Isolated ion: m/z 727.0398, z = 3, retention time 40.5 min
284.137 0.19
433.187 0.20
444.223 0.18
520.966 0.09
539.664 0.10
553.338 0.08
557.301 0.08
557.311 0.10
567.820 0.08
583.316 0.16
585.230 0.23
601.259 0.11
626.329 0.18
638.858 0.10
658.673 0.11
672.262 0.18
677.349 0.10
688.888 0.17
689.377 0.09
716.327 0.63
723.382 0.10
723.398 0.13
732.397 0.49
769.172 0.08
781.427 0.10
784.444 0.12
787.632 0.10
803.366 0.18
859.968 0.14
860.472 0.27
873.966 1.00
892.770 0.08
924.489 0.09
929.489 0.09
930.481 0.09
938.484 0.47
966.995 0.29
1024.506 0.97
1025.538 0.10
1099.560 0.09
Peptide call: KSPMINLKYSLTSPWEGDL
ID confidence: 0.99
Bond coverage: 9 of 18
Protein: N-acetyltransferase family 8 member 7 (Nat8f7, E0CYR6)
Protein's organism: Mus musculus
Precursor neutral mass: 2178.098 Da
Peak identities: 284.137 -> int(PW), 433.187 -> y4, 444.223 -> b4, 557.311 -> b5, 585.230 -> int(PWEGD), 601.259 -> y5-H2O, 688.888 -> b12^2+, 716.327 -> y6, 723.398 -> b13-H2O^2+, 732.397 -> b13^2+, 784.444 -> b7, 803.366 -> y7, 873.966 -> b15^2+, 929.489 -> b16-H2O^2+, 938.484 -> b16^2+, 966.995 -> b17^2+, 1024.506 -> b18^2+

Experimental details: Origin (species): Mus musculus. The sample: material: kidney; extract: endogenous peptide extract. Enzyme field: none; sample not digested. The spectra were recorded on timsTOF HT.